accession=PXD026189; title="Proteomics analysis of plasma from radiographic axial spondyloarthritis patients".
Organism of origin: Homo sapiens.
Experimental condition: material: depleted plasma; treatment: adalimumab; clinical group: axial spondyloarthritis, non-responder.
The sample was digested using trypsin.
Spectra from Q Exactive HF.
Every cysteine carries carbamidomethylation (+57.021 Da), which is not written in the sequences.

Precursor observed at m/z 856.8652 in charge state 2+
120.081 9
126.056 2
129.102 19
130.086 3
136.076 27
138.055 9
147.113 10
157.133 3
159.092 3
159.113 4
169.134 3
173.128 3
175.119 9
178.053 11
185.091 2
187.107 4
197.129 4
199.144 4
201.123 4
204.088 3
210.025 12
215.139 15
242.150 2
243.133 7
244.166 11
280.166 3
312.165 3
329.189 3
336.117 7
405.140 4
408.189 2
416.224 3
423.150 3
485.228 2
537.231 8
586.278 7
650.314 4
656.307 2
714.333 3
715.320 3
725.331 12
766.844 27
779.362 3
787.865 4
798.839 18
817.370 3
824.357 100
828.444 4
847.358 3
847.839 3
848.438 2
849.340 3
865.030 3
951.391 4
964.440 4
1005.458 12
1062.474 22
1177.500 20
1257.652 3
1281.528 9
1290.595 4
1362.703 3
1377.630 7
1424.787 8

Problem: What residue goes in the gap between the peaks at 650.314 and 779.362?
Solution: The interval measures 129.048 and matches glutamate (E), residue mass 129.043.

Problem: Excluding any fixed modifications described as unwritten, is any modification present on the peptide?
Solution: None.

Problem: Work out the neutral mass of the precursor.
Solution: The value is 1711.716 Da, the product of (m/z − 1.00728) and 2.

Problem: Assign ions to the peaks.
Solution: [(147.113, "y1"), (408.189, "y3"), (537.231, "y4"), (650.314, "y5"), (779.362, "y6"), (1005.458, "y8"), (1062.474, "y9"), (1177.500, "y10"), (1290.595, "y11"), (1377.630, "y12"), (336.117, "b3"), (423.150, "b4"), (129.102, "y1-H2O"), (130.086, "y1-NH3"), (405.140, "b4-H2O"), (136.076, "Y immonium")]

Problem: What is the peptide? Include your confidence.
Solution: DGYSLDGPEEIECTK (99%)